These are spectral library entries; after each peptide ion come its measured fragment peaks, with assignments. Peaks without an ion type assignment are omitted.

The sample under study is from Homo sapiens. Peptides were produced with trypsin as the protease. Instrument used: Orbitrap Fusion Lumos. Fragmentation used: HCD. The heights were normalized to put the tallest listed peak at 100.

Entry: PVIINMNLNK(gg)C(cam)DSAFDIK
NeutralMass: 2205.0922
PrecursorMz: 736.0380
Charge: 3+
masses: [169.133, 197.128, 246.090, 260.197, 263.102, 310.213, 341.219, 375.224, 522.292, 537.340, 668.378, 680.364, 795.381, 835.392, 892.419, 938.393, 948.947, 949.457, 955.419, 1005.485, 1197.569, 1311.597, 1538.733]
heights: [100, 96, 13, 40, 13, 49, 22, 23, 18, 22, 19, 22, 24, 25, 34, 15, 26, 35, 53, 22, 35, 40, 29]
ann: ["a2", "b2", "internal NM", "y2", "internal FD", "b3", "internal IIN", "y3", "y4", "b5", "b6", "y6", "y7", "y13^2+", "y14^2+", "y8-17", "y15^2+", "y15^2+ 13C", "y8", "y16^2+", "y9", "y10", "y12"]
P(correct): 99%

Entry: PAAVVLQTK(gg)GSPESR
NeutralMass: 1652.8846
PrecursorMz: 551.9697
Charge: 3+
masses: [141.101, 169.097, 240.135, 262.152, 339.203, 488.245, 632.300, 874.448, 975.478]
heights: [19, 20, 32, 29, 39, 74, 100, 25, 38]
ann: ["a2", "b2", "b3", "y2", "b4", "y4", "y6", "y7", "y8"]
P(correct): 99%

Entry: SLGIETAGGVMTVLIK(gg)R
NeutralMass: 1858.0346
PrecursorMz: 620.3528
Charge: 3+
masses: [173.128, 175.118, 183.112, 201.124, 258.144, 285.158, 417.259, 530.340, 643.424, 742.490, 843.540, 974.580, 1187.688]
heights: [100, 22, 15, 31, 27, 21, 19, 53, 95, 43, 56, 77, 55]
ann: ["a2", "y1", "b2-18", "b2", "b3", "internal AGGV", "y2", "y3", "y4", "y5", "y6", "y7", "y10"]
P(correct): 99%